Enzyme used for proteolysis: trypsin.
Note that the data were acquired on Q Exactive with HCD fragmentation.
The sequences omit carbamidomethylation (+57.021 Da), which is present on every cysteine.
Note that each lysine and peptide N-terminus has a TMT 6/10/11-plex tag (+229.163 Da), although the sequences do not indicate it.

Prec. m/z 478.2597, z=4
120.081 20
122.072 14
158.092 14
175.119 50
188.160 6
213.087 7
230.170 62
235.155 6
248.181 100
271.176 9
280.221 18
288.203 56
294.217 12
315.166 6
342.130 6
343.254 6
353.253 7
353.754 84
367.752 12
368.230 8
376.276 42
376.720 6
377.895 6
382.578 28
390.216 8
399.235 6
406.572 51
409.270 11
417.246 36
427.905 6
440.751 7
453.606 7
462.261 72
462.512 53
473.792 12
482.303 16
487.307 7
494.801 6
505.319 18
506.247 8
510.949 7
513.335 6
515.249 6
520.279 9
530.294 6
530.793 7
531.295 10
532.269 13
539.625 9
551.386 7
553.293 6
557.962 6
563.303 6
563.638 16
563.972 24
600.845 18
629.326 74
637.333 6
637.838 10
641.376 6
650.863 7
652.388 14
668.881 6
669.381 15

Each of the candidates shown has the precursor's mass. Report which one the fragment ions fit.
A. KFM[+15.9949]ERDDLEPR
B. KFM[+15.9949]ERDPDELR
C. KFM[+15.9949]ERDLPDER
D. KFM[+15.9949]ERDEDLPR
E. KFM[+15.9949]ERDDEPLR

Candidate B, KFM[+15.9949]ERDPDELR.

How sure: 99%
Assignments: 120.081 is immonium F | 158.092 is y1-NH3 | 175.119 is y1 | 230.170 is intact tag | 271.176 is y2-NH3 | 288.203 is y2 | 294.217 is b1++ | 315.166 is y5++ | 342.130 is internal PDE | 367.752 is b2++ | 399.235 is y3-H2O | 417.246 is y3 | 427.905 is b6+++ | 462.261 is precursor-CH4SO++++ | 462.512 is precursor-CH4SO++++ M+1 | 506.247 is y8-H2O++ | 515.249 is y8++ | 532.269 is y4 | 629.326 is y5